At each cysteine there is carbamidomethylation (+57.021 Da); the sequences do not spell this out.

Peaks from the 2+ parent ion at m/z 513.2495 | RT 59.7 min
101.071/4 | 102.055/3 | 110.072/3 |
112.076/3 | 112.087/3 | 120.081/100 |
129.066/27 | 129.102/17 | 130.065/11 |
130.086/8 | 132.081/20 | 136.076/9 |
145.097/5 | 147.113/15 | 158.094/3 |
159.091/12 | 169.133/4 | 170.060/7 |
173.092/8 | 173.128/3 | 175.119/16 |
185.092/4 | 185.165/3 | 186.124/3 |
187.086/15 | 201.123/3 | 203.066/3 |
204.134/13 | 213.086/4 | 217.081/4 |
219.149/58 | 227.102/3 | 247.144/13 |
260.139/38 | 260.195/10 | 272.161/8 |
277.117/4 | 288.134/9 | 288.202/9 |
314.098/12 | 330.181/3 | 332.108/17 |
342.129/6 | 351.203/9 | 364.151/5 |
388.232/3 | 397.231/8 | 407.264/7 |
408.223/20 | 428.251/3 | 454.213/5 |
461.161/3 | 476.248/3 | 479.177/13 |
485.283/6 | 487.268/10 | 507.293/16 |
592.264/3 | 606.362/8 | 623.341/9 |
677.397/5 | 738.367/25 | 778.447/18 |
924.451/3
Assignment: TWDSEFIK
Match probability: 0.99
Calculated mass: 1024.4866 Da
Share of listed intensity explained: 44%
Residues whose order the peaks leave open: S4-E5
Marked peaks: {"120.081": "imm. F", "260.139": "a2", "738.367": "y6", "129.102": "y1-H2O", "332.108": "internal-DSE", "147.113": "y1", "479.177": "internal-DSEF", "314.098": "internal-DSE-H2O", "159.091": "imm. W", "260.195": "y2", "623.341": "y5", "288.134": "b2", "130.086": "y1-NH3", "407.264": "y3", "364.151": "internal-SEF", "454.213": "y7-NH3^2+", "924.451": "y7", "102.055": "imm. E"}
Likely interfering peptide: FVTAVVGFGK/2 at m/z 512.80, with y2 204.134, b2 247.144, y3 351.203, y4 408.223, y5 507.293, y6 606.362, y7 677.397, y8 778.447

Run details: The sample was taken from Arabidopsis thaliana. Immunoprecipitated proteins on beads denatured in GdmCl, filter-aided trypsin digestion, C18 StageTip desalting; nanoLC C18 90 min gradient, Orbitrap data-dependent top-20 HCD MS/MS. Peptides were generated by digestion with trypsin. MS instrument: Q Exactive HF-X | fragmentation: HCD.